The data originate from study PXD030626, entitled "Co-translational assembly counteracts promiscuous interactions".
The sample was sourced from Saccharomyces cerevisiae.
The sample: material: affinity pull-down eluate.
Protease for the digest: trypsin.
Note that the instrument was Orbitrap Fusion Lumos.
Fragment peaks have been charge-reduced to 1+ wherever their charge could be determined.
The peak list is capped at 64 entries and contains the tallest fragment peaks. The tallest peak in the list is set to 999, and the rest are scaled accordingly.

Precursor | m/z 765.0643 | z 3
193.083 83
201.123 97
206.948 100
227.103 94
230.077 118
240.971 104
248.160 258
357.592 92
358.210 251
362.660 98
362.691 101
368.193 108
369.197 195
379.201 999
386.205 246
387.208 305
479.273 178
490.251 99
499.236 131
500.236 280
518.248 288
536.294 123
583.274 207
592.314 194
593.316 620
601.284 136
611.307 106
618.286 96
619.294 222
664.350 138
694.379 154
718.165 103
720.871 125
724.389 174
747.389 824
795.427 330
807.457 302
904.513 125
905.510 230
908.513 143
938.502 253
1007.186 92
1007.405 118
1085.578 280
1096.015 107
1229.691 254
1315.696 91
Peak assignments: b6 = 611.307, y6 = 694.379, b7 = 724.389, b8 = 795.427, y7 = 807.457, b9 = 908.513, y8 = 938.502, y9 = 1085.578
Possible identities:
* VPEVGEIAINDAFMLEAAIYK, 90%
Mods: none | Elemental formula: C105H165N23O32S | Theoretical neutral mass: 2292.1712 Da | Precursor error: -0.0 ppm | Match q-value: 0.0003 | Protein match: Farnesyl pyrophosphate synthase (ERG20, P08524) | Protein positions: 118-138 | Species: Saccharomyces cerevisiae | Neutral mass: 2292.171 Da | Order not fixed by the main ion series: V1-E6, N10-A12, E16-K21